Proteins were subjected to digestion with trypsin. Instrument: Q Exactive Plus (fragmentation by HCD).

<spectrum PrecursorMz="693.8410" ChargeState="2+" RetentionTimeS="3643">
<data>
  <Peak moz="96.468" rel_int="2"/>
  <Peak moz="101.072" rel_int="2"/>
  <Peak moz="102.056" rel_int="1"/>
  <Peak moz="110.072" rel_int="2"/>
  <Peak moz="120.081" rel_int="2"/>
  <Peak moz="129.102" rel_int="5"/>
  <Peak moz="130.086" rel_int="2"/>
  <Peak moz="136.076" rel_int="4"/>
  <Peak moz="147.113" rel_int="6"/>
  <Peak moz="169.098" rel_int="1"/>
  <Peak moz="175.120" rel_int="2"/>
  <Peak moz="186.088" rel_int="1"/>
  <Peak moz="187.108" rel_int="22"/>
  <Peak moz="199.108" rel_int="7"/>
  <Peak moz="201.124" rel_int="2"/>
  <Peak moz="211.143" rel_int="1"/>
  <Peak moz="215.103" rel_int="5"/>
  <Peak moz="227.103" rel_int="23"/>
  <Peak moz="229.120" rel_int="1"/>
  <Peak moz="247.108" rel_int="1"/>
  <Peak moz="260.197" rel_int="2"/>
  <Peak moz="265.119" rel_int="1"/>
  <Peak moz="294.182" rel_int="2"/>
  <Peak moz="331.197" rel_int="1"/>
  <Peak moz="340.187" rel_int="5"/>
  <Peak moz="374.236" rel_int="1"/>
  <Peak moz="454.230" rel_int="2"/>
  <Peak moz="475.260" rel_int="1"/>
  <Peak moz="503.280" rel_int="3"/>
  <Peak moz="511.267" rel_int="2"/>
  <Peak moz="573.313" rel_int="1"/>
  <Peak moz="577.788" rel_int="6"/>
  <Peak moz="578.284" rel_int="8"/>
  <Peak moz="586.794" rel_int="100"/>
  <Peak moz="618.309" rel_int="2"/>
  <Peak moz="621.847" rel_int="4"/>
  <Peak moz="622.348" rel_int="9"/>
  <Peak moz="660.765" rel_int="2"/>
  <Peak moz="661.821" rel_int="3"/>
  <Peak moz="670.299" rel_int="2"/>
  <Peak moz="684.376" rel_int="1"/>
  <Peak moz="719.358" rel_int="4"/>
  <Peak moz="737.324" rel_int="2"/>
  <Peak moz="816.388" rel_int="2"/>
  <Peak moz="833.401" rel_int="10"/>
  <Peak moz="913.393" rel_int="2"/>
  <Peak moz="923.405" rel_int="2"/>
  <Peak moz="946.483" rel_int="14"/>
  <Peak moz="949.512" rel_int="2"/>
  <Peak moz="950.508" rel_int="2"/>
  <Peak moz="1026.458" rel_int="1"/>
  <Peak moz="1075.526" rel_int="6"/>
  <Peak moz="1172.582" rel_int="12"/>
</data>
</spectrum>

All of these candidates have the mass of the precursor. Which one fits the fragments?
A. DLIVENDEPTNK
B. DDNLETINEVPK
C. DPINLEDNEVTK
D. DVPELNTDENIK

D; DVPELNTDENIK. In terms of matched b and y ions, the counts are 2 for A, 1 for B, 1 for C and 12 for D.

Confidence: secure, 99%
Peaks accounted for: 102.056 (imm E), 129.102 (y1-H2O), 130.086 (y1-NH3), 147.113 (y1), 187.108 (a2), 199.108 (PE-CO internal), 215.103 (b2), 227.103 (PE internal), 260.197 (y2), 340.187 (PEL internal), 374.236 (y3), 454.230 (PELN internal), 503.280 (y4), 577.788 (y10-H2O++), 578.284 (y10-NH3++), 586.794 (y10++), 618.309 (y5), 719.358 (y6), 833.401 (y7), 946.483 (y8), 1075.526 (y9), 1172.582 (y10)